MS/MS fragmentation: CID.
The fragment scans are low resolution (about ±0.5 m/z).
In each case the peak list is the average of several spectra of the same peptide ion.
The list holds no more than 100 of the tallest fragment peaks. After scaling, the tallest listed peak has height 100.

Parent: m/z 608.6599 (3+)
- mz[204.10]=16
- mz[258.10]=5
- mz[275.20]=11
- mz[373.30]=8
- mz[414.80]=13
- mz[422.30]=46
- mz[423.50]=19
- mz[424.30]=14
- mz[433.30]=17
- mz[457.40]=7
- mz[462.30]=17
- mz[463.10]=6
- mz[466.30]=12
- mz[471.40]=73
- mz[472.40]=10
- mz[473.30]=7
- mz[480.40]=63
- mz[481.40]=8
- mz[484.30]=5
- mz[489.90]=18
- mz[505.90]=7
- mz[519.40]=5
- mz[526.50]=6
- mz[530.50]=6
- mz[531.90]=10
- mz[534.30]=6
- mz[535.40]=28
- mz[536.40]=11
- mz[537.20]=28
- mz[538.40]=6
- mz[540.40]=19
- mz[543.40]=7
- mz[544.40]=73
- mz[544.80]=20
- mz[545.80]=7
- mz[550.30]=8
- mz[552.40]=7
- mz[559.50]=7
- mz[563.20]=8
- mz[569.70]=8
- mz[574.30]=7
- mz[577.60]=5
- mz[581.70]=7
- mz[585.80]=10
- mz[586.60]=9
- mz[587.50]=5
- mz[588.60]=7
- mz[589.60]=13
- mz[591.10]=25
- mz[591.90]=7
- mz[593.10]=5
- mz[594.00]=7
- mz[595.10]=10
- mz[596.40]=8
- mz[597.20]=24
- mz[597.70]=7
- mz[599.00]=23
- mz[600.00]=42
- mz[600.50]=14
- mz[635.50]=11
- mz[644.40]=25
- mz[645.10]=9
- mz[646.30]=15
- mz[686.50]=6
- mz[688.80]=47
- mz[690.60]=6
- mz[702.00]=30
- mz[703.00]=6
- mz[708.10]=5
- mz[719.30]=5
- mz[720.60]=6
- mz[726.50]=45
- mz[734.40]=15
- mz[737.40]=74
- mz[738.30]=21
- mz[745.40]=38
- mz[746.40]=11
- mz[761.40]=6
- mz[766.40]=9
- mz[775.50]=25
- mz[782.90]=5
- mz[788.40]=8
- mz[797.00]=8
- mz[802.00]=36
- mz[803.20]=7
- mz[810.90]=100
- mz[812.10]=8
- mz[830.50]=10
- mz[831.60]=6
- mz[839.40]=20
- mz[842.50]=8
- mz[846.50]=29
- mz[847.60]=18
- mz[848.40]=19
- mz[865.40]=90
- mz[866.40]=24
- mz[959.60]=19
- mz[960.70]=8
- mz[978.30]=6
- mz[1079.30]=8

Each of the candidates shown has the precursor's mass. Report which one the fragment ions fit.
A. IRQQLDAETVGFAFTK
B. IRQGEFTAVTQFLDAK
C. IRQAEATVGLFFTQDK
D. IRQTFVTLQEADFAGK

Choice D (IRQTFVTLQEADFAGK).

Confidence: very strong, 99%
Assigned peaks:
| m/z | ion |
|---|---|
| 204.10 | y2+ |
| 258.10 | y3-NH3+ |
| 275.20 | y3+ |
| 373.30 | b6++ |
| 422.30 | y4+ |
| 433.30 | y8++ |
| 480.40 | b8++ |
| 489.90 | y9++ |
| 535.40 | b9-H2O++ |
| 537.20 | y5+ |
| 540.40 | y10++ |
| 544.40 | b9++ |
| 600.00 | b10-H2O++ |
| 635.50 | b11-H2O++ |
| 644.40 | b11++ |
| 646.30 | b5+ |
| 702.00 | b12++ |
| 719.30 | y7-H2O+ |
| 737.40 | y7+ |
| 738.30 | y7+ isotope |
| 745.40 | b6+ |
| 746.40 | b6+ isotope |
| 766.40 | b13-H2O++ |
| 775.50 | b13++ |
| 802.00 | b14-H2O++ |
| 810.90 | b14++ |
| 830.50 | b15-H2O++ |
| 839.40 | b15++ |
| 846.50 | b7+ |
| 847.60 | b7+ isotope |
| 848.40 | y8-NH3+ |
| 865.40 | y8+ |
| 866.40 | y8+ isotope |
| 959.60 | b8+ |
| 960.70 | b8+ isotope |